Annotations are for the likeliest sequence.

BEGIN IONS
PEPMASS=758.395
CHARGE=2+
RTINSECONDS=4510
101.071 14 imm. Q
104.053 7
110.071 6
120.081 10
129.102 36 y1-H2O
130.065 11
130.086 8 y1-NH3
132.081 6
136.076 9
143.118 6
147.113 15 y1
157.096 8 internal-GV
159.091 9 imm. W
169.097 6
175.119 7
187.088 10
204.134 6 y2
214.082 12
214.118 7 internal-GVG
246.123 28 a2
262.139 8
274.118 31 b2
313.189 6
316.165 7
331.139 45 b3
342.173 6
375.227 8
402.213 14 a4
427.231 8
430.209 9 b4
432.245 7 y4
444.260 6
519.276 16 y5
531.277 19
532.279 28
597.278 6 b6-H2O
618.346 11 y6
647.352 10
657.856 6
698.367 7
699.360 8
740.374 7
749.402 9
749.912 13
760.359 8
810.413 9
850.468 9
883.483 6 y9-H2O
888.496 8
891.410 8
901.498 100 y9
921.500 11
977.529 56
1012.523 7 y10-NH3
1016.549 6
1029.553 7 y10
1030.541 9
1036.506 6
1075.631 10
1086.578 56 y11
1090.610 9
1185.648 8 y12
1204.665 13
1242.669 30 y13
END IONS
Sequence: SWGVGQPSVVSLDGK
Conf.: 99%
Chemical formula: C67H106N18O22 | Bonds covered: 10 of 14 | Precursor neutral mass: 1514.775 Da
Likely interfering peptide: IAQNLPNYTIEIK (2+, m/z 758.92): b3 at 313.19, b4 at 427.23, y8 at 977.53, y9 at 1090.61

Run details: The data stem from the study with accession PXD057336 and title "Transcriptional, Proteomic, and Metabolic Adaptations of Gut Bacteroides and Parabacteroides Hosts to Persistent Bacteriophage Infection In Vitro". Peptides were generated by digestion with trypsin. For these measurements the instrument was Orbitrap Exploris 480 and fragmentation was done by HCD.